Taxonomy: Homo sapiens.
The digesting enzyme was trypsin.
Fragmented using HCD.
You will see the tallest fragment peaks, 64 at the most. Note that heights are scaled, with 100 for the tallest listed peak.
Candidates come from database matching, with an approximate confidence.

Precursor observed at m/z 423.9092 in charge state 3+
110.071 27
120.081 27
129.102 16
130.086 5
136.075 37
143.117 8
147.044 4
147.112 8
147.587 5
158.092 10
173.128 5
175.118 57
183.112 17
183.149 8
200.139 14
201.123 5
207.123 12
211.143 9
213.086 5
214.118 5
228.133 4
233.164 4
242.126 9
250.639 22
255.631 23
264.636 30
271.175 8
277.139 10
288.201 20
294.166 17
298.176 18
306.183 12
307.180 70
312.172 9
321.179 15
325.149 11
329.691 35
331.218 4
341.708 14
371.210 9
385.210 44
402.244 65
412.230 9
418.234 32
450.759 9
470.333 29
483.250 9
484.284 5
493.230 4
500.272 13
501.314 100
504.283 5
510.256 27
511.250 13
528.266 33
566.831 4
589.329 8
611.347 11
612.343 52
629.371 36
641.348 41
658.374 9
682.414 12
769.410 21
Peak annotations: 175.118 y1 | 288.201 y2 | 402.244 y3 | 501.314 y4 | 629.371 y5 | 566.831 y9++ | 294.166 b2 | 147.587 b2++ | 528.266 b4 | 264.636 b4++ | 641.348 b5 | 321.179 b5++ | 769.410 b6 | 385.210 b6++ | 158.092 y1-NH3 | 271.175 y2-NH3 | 484.284 y4-NH3 | 612.343 y5-NH3 | 277.139 b2-NH3 | 510.256 b4-H2O | 255.631 b4-H2O++ | 312.172 b5-H2O++ | 483.250 b8-NH3++ | 500.272 a4 | 418.234 parent-NH3+++ | 173.128 int SL-CO | 183.112 int SL-H2O | 200.139 int QV-CO | 201.123 int SL | 214.118 int VN | 228.133 int QV | 110.071 imm H | 120.081 imm F
Possible identities: {"HRFSLQVNIR": "99%"}
PTMs: none
Chemical formula: C56H92N20O14
Precursor error: -3.5 ppm
Share of listed intensity explained: 65%
Source protein: Seipin (BSCL2, Q96G97)
Residues: 266-275
Taxon: Homo sapiens
Observed mass: 1268.706 Da
Order not shown by the fragments: F3-S4